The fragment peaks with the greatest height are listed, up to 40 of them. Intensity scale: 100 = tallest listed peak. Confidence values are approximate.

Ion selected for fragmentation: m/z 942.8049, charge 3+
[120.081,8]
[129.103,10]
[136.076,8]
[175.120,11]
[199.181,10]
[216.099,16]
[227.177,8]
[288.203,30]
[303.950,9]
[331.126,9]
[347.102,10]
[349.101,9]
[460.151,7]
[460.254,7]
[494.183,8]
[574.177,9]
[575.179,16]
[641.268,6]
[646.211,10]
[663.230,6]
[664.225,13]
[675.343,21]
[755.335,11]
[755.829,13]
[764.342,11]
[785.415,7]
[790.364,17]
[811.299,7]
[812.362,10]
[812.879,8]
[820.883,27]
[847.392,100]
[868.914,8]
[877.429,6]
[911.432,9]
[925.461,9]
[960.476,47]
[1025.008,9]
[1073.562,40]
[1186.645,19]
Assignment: NTDYFSQLKDNSNIILLGDSQGDLR (confidence 99%)
Modified residues: none
Precursor mass error: +3.4 ppm
Intensity explained: 75%
Residues whose order the peaks leave open: N1-T2, Y4-N13, S20-Q21, G22-D23
Fragment annotation: 175.120 (y1), 288.203 (y2), 460.254 (y4), 675.343 (y6), 790.364 (y7), 847.392 (y8), 960.476 (y9), 1073.562 (y10), 1186.645 (y11), 216.099 (b2), 331.126 (b3), 764.342 (b13 2+), 820.883 (b14 2+), 877.429 (b15 2+), 755.335 (b13-H2O 2+), 755.829 (b13-NH3 2+), 812.362 (b14-NH3 2+), 868.914 (b15-NH3 2+), 925.461 (b16-NH3 2+), 199.181 (internal-II-CO), 227.177 (internal-II), 120.081 (immonium F), 136.076 (immonium Y)

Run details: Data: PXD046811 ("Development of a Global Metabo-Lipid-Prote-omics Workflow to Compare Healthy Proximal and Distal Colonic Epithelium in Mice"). Source species: Mus musculus. Recorded for this sample: genotype: wild type; health: healthy. Digestion enzyme: trypsin. Which instrument and fragmentation? Q Exactive HF-X and HCD.